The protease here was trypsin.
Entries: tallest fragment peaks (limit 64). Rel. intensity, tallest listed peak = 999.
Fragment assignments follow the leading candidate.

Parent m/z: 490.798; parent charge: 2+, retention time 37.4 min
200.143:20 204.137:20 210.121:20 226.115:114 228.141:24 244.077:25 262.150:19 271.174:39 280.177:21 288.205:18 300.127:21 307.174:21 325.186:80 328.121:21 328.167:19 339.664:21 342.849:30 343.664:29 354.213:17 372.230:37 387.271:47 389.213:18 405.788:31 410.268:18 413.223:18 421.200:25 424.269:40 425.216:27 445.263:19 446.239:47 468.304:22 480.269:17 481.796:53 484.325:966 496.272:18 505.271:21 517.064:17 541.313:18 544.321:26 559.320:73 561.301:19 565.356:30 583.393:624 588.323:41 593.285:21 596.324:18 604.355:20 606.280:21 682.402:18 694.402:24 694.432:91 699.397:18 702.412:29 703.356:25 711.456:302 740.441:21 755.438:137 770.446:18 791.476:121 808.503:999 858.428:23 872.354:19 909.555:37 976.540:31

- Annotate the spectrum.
  y2-NH3 at 271.174, y2 at 288.205, internal PQV at 325.186, y3 at 387.271, prec-H2O²⁺ at 481.796, y4 at 484.325, y5 at 583.393, y6-NH3 at 694.432, y6 at 711.456, y7-NH3 at 791.476, y7 at 808.503, y8 at 909.555

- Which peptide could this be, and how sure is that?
  ATPQVPVLR - 99%

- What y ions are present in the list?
  y2, y3, y4, y5, y6, y7 and y8.